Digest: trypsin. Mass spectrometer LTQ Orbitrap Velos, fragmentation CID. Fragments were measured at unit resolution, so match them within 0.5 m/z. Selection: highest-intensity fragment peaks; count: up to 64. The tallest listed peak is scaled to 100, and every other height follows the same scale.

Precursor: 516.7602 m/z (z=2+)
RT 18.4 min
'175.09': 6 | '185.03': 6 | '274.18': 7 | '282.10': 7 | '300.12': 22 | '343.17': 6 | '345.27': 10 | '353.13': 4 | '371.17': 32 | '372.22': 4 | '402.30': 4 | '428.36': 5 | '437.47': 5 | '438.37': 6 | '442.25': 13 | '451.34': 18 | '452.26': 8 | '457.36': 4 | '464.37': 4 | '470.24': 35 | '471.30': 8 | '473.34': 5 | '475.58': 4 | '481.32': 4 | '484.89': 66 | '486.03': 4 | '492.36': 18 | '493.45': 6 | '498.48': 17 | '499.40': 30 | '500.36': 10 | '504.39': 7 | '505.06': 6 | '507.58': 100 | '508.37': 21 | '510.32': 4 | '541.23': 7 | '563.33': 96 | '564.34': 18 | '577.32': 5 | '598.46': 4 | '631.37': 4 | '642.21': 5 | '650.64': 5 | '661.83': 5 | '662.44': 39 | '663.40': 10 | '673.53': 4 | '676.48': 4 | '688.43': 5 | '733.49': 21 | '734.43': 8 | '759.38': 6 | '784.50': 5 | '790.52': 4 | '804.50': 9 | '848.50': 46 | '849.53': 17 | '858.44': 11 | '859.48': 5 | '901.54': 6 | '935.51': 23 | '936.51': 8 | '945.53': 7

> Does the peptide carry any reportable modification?
Yes. What should be reported: oxidation on M7.

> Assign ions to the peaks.
175.09 (y1) | 274.18 (y2) | 345.27 (y3) | 492.36 (y4) | 563.33 (y5) | 662.44 (y6) | 733.49 (y7) | 848.50 (y8) | 935.51 (y9) | 300.12 (b3) | 371.17 (b4) | 470.24 (b5) | 541.23 (b6) | 688.43 (b7) | 759.38 (b8) | 858.44 (b9) | 282.10 (b3-H2O) | 353.13 (b4-H2O) | 343.17 (a4) | 442.25 (a5) | 507.58 (p-H2O 2+) | 372.22 (b4 isotope) | 471.30 (b5 isotope) | 493.45 (y4 isotope) | 564.34 (y5 isotope) | 663.40 (y6 isotope) | 734.43 (y7 isotope) | 849.53 (y8 isotope) | 859.48 (b9 isotope) | 936.51 (y9 isotope)

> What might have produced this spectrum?
PSDAVAM[+15.9949]AVR
ID confidence: almost certain, 99%

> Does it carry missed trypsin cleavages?
It has none.

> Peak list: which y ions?
y1, y2, y3, y4, y5, y6, y7, y8 and y9.

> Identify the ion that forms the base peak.
The signal at m/z 507.58 is annotated p-H2O 2+: the whole peptide after loss of water.

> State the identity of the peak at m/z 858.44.
m/z 858.44 is due to b9, that is, the first 9 residues (PSDAVAMAV), charge 1+.